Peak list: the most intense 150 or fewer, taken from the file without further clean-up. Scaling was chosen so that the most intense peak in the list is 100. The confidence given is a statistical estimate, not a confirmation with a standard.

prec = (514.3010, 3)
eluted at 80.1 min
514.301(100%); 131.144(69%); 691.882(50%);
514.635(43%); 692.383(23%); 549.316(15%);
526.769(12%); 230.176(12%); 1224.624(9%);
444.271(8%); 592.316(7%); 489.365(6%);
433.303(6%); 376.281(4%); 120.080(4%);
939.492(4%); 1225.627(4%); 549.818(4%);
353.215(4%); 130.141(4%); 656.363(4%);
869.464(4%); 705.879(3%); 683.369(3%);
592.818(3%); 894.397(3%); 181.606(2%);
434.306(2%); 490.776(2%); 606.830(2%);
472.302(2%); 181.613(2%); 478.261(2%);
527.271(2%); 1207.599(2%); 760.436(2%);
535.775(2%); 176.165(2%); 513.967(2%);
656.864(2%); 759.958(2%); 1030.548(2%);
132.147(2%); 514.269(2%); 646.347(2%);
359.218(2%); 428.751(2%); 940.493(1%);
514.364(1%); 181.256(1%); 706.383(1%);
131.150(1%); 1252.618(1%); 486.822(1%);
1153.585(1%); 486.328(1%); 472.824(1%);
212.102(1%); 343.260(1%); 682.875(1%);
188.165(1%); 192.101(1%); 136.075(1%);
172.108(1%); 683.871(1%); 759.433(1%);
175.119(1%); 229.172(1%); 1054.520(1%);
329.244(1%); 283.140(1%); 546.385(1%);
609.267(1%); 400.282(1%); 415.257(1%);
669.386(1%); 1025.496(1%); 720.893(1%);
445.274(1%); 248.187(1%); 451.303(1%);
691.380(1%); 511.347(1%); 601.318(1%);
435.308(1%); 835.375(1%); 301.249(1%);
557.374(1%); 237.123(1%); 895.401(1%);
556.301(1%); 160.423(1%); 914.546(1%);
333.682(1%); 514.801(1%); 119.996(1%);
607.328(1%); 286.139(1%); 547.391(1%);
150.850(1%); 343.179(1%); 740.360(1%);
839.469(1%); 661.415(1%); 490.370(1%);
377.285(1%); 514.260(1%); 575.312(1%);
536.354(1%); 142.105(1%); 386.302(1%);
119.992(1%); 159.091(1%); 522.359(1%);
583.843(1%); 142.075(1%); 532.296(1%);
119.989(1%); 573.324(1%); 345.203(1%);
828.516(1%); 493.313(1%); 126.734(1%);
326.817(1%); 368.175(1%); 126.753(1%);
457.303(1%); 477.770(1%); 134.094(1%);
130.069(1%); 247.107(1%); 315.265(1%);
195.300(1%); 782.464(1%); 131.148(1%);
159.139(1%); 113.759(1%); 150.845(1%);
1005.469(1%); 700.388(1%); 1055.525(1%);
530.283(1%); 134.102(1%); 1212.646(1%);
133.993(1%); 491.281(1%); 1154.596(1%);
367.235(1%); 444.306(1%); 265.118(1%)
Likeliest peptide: (+229.16)-VDMALVGDIK(+229.16) and a sodium ion in place of a proton (+21.982 Da), position not fixed by the fragments
Probability: 90%
Next best: none in contention
Matched peaks: 376.281 is y1 +K(+229.16) | 489.365 is y2 +I | 782.464 is y5 +VGD(+21.98) | 549.316 is y8 2+ +MAL | 1212.646 is y9 +D | 606.830 is y9 2+ | 329.244 is b1 +(+229.16)-V | 444.271 is b2 +D | 575.312 is b3 +M | 646.347 is b4 +A | 759.433 is b5 +L | 333.682 is y4-NH3 2+ | 301.249 is a1 | 514.301 is p 3+ | 130.141 is tag reporter | 131.144 is tag reporter | 131.148 is tag reporter | 131.150 is tag reporter | 132.147 is tag reporter iso1 | 377.285 is y1 iso1 | 445.274 is b2 iso1 | 490.370 is y2 iso1 | 514.635 is p 3+ iso1 | 549.818 is y8 2+ iso1 | 607.328 is y9 2+ iso1

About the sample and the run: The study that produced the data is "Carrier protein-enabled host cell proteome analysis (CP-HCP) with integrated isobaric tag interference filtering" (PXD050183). Sample organism: Escherichia coli. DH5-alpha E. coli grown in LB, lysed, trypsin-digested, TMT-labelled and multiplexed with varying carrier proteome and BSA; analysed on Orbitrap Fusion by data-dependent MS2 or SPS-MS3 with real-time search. Sample conditions: strain: DH5-alpha; material: cell lysate digest; medium: LB broth. The peptides result from digestion with trypsin. MS/MS on Orbitrap Fusion, fragmentation by HCD.